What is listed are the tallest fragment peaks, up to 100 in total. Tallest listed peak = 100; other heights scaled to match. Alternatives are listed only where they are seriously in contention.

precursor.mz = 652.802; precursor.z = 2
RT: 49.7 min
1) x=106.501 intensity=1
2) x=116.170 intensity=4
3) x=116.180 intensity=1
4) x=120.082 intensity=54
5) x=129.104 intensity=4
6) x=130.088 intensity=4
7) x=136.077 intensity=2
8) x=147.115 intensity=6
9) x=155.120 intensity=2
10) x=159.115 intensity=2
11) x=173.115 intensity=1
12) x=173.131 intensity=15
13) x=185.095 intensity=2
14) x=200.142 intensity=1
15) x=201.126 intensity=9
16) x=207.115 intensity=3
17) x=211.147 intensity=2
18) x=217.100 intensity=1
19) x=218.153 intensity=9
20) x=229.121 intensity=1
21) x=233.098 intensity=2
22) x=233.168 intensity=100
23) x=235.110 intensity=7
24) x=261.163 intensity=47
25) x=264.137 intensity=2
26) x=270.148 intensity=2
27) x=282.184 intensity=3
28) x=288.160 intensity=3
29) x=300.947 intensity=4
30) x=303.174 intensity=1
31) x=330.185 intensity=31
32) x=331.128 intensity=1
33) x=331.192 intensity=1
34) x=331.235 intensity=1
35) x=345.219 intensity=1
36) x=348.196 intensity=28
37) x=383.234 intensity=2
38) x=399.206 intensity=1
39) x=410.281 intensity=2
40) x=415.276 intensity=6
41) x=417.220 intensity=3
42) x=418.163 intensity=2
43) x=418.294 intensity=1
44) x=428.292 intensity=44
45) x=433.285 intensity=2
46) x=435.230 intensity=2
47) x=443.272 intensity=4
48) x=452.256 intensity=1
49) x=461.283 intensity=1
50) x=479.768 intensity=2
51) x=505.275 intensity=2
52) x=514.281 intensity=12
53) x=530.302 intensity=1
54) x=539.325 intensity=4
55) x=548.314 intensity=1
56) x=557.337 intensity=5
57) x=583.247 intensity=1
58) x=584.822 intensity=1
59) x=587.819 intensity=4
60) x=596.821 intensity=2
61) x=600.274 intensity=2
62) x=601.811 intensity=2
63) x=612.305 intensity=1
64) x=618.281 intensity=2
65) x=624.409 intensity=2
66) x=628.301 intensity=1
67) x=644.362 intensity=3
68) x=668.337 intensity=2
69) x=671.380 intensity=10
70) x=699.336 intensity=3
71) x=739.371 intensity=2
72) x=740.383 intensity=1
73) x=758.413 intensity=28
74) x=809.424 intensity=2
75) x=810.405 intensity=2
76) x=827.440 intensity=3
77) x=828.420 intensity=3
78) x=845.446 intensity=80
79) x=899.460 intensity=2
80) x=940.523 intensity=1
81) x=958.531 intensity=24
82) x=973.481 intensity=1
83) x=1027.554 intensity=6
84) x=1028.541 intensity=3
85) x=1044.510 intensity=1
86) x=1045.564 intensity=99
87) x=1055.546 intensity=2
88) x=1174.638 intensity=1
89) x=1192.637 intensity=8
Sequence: EMASFASEFTGK (90%)
Mods: none | Matched intensity: 11% | Bonds covered: 6 of 11 | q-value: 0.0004
Peak labels: 120.082: immonium F, 129.104: y1-H2O, 130.088: y1-NH3, 147.115: y1, 233.098: a2, 288.160: y3-NH3, 435.230: y4-NH3, 452.256: y4, 668.337: y6, 739.371: y7, 973.481: y9, 1044.510: y10
Looks chimeric with: LFSLSSNEPLAK, 2+, precursor 653.36. Ions: 218.153: y2, 261.163: b2, 348.196: b3, 428.292: y4, 461.283: b4, 548.314: b5, 557.337: y5, 671.380: y6, 758.413: y7, 845.446: y8, 958.531: y9, 1045.564: y10, 1192.637: y11

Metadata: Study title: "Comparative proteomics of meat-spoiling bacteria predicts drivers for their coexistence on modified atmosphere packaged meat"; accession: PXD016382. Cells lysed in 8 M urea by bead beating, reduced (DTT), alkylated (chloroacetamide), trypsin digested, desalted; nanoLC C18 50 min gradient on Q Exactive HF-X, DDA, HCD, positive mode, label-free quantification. Recorded for this sample: material: bacterial cells; medium: meat simulation medium; time: exponential growth phase. The sample was digested using trypsin. Peptides were fragmented with HCD and the spectra were recorded on Q Exactive HF-X.